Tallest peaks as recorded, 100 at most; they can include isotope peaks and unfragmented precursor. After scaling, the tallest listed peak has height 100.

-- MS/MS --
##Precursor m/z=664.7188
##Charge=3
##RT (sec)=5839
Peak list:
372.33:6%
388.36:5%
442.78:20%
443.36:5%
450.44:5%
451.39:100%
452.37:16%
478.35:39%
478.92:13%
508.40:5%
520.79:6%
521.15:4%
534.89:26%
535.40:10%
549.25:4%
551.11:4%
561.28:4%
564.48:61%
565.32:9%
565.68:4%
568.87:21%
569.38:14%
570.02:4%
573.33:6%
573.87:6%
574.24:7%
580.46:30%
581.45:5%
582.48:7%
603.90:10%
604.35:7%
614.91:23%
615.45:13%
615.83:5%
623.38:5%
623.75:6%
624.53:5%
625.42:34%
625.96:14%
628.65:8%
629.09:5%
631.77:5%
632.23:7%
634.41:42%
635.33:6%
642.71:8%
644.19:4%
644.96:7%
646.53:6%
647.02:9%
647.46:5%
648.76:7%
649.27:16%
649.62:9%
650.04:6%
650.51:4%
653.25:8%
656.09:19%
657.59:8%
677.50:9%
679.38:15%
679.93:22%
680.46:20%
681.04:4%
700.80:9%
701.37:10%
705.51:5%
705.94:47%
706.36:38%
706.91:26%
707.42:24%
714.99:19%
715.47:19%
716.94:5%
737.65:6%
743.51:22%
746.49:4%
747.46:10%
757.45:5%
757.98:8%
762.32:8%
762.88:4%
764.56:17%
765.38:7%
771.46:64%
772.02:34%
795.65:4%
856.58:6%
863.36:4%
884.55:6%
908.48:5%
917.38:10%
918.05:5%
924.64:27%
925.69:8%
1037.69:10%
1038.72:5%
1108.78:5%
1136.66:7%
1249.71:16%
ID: [+304.2071]-VDDIHAIC[+57.0215]SLLK[+304.2071], almost certain
Formula: C76[13C]14H152N18[15N]4O25S | Calculated monoisotopic mass: 1991.1371 Da | Precursor error: -1.3 ppm | Intensity explained: 45% | Cleavages seen: 10 of 11 | Organism: Homo sapiens
Fragment annotation: 451.39 [y1], 564.48 [y2], 677.50 [y3], 764.56 [y4], 924.64 [y5], 1037.69 [y6], 1108.78 [y7], 623.38 [y8^2+], 679.93 [y9^2+], 737.65 [y10^2+], 634.41 [b3], 747.46 [b4], 884.55 [b5], 442.78 [b5^2+], 478.35 [b6^2+], 534.89 [b7^2+], 714.99 [b10^2+], 771.46 [b11^2+], 649.62 [b9-H2O^2+], 705.94 [b10-H2O^2+], 452.37 [y1 iso1], 565.32 [y2 iso1], 635.33 [b3 iso1], 765.38 [y4 iso1], 925.69 [y5 iso1], 1038.72 [y6 iso1]

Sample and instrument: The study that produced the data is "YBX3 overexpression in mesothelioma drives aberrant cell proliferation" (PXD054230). Sample: Homo sapiens. Sample conditions: material: cultured cells; extract: OOPS interface (RNA-bound proteins); mixed conditions: mesothelioma patient-derived cell lines 7T, 8T, 13T and healthy primary control cells. Protein digestion was performed with trypsin. Instrument used: Orbitrap Fusion Lumos. Fragmentation used: CID. MS2 resolution: low (0.5 m/z tolerance).